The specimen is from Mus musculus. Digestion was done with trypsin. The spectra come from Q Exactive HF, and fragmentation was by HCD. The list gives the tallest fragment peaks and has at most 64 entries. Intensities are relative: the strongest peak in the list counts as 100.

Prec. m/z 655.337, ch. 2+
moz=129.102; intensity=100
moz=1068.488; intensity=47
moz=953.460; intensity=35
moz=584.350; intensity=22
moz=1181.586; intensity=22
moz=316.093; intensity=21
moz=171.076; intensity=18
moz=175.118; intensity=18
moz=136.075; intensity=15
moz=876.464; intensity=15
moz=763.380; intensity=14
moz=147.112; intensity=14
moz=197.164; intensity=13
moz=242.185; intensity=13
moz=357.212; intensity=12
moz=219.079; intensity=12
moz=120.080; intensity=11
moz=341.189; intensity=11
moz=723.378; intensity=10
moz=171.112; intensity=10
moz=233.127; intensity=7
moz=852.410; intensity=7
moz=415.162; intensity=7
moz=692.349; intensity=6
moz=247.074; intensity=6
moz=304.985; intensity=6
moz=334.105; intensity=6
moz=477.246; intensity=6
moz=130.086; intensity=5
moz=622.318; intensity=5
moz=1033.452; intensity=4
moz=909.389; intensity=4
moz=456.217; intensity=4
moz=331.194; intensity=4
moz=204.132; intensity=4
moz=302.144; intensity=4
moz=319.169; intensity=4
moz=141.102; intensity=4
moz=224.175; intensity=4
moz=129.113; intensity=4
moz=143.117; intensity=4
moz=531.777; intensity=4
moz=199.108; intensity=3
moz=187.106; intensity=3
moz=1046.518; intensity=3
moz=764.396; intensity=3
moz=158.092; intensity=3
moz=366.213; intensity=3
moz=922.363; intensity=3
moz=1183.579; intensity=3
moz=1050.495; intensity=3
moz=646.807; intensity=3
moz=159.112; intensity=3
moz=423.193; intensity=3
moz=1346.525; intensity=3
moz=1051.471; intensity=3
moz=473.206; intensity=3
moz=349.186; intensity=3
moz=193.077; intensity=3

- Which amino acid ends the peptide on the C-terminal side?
  R (arginine).

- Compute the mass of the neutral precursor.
  Neutral mass: 1308.659 Da; formula: (m/z − 1.00728) × 2.

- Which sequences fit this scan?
  KLN[+0.9840]TETFGVSGR, probability 99%

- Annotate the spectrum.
  120.080 F immonium, 129.113 R immonium, 158.092 y(1)-NH3, 175.118 y(1), 224.175 b(2)-H2O, 242.185 b(2), 302.144 y(3)-NH3, 319.169 y(3), 357.212 b(3), 477.246 y(9)(2+), 723.378 y(7), 852.410 y(8), 953.460 y(9), 1050.495 y(10)-H2O, 1051.471 y(10)-NH3, 1068.488 y(10), 1181.586 y(11)

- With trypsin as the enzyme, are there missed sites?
  The enzyme failed to cut after K1, giving a count of 1.